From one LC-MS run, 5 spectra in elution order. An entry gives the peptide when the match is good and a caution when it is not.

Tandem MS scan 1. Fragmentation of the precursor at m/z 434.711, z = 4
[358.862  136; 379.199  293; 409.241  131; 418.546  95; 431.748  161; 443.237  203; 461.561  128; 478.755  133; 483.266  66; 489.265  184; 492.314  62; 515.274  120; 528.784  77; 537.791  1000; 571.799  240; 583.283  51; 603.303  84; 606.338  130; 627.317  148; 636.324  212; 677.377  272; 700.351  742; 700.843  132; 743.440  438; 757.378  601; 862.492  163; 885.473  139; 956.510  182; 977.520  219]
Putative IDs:
1. TSFEEWAKPGH[Carbamidomethyl]FSR (65%)
Peak assignments: {"603.303": "y(4)", "757.378": "y(6)", "885.473": "y(7)", "443.237": "y(7)++", "956.510": "y(8)", "478.755": "y(8)++", "571.799": "y(9)++", "636.324": "y(10)++", "700.843": "y(11)++", "627.317": "y(10)-H2O++"}

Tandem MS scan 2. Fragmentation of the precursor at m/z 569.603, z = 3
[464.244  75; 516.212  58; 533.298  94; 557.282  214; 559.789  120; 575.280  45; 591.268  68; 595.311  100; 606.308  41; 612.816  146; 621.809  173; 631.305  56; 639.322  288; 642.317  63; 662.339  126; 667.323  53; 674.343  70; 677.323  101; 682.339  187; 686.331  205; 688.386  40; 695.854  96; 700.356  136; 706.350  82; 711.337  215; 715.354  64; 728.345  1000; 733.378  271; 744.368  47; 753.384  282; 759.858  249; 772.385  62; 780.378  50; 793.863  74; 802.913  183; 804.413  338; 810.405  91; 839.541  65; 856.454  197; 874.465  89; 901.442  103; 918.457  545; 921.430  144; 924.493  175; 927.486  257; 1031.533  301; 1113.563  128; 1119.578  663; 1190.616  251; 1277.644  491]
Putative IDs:
1. TSFEEWAKPGHFS[Formyl]R (80%)
Peak assignments: {"631.305": "y(5)", "728.345": "y(6)", "856.454": "y(7)", "927.486": "y(8)", "464.244": "y(8)++", "1113.563": "y(9)", "557.282": "y(9)++", "621.809": "y(10)++", "686.331": "y(11)++", "759.858": "y(12)++", "711.337": "y(6)-NH3", "677.323": "y(11)-H2O++", "516.212": "internal EEWA"}

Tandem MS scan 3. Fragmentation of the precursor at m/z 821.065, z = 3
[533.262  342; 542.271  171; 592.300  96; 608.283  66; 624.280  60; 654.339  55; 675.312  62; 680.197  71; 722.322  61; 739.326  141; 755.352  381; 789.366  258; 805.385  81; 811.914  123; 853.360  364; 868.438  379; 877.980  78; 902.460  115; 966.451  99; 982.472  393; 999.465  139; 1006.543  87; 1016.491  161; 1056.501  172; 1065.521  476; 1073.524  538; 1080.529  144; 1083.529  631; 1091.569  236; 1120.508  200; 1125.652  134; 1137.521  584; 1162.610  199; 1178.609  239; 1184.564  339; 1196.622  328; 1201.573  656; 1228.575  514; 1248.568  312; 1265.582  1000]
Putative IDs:
1. FLGHNGEINTIQGNLNW[Oxidation]M[Oxidation]QSR (35%)
Peak assignments: {"739.326": "y(5)", "853.360": "y(6)", "966.451": "y(7)", "1137.521": "y(9)", "1265.582": "y(10)", "755.352": "b(7)", "868.438": "b(8)", "982.472": "b(9)", "1083.529": "b(10)", "542.271": "b(10)++", "1196.622": "b(11)", "789.366": "y(6)-CH4SO", "902.460": "y(7)-CH4SO", "1073.524": "y(9)-CH4SO", "1120.508": "y(9)-NH3", "1201.573": "y(10)-CH4SO", "1248.568": "y(10)-NH3", "624.280": "y(10)-H2O++", "1065.521": "b(10)-H2O", "533.262": "b(10)-H2O++", "1178.609": "b(11)-H2O"}

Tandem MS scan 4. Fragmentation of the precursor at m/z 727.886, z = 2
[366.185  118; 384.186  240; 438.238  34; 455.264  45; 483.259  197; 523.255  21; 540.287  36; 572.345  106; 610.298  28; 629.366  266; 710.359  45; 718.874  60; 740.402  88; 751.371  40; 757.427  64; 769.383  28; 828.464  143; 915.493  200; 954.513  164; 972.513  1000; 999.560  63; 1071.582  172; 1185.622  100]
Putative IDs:
1. [Formyl]-LGANVGSAQGPTGLGK (85%)
Cleavages seen: 8 of 15
Source protein: Photosystem II CP43 reaction center protein (psbC, P56778)
Peak assignments: {"572.345": "y(6)", "629.366": "y(7)", "757.427": "y(8)", "828.464": "y(9)", "915.493": "y(10)", "972.513": "y(11)", "1071.582": "y(12)", "1185.622": "y(13)", "384.186": "b(4)", "483.259": "b(5)", "540.287": "b(6)", "740.402": "y(8)-NH3", "954.513": "y(11)-H2O", "366.185": "b(4)-H2O", "523.255": "b(6)-NH3", "610.298": "b(7)-NH3", "455.264": "a(5)", "718.874": "precursor-H2O++"}

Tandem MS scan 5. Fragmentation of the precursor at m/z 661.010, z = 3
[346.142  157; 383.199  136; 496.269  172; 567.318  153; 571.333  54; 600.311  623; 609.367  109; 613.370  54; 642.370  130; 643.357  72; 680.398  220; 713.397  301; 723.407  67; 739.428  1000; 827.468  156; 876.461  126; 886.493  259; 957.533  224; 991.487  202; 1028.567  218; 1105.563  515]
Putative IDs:
1. [Formyl]-IPEKLAFYDYIGNNPAK (80%)
Peak assignments: {"600.311": "y(6)", "713.397": "y(7)", "876.461": "y(8)", "991.487": "y(9)", "609.367": "b(5)", "680.398": "b(6)", "827.468": "b(7)", "1105.563": "b(9)"}

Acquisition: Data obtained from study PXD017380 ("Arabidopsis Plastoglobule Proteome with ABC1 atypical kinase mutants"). Sample source (organism): Arabidopsis thaliana. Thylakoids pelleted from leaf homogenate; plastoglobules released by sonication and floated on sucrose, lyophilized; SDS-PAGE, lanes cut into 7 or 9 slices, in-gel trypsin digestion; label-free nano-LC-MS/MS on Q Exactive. The sample: strain: Col-0; time: 2.5 weeks growth; medium: soil, 16 hour photoperiod. Digest: trypsin. Acquisition instrument: Q Exactive.